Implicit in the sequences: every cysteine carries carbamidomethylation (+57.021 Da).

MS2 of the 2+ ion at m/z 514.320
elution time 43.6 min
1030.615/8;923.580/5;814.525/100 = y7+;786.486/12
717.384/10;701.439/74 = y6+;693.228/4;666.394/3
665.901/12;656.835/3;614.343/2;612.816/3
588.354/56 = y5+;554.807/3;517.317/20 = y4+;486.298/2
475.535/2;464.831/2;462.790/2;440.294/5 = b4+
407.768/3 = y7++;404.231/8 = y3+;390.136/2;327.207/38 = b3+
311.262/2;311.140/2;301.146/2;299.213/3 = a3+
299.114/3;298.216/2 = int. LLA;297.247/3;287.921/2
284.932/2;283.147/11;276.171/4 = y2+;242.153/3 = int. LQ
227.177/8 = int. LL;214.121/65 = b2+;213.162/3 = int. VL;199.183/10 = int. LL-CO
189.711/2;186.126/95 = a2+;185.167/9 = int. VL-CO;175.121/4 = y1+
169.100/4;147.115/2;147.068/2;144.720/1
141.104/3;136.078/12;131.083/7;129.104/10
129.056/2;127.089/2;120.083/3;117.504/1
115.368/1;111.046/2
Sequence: NVLLALQTR
Reliability: 0.99
PTMs: none
Matched intensity: 76%
Protein: Follistatin-related protein 4 (FSTL4, Q6MZW2)
Protein positions: 150-158

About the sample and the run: This sample is of Homo sapiens origin. Protease used: trypsin. Fragmentation was done with HCD.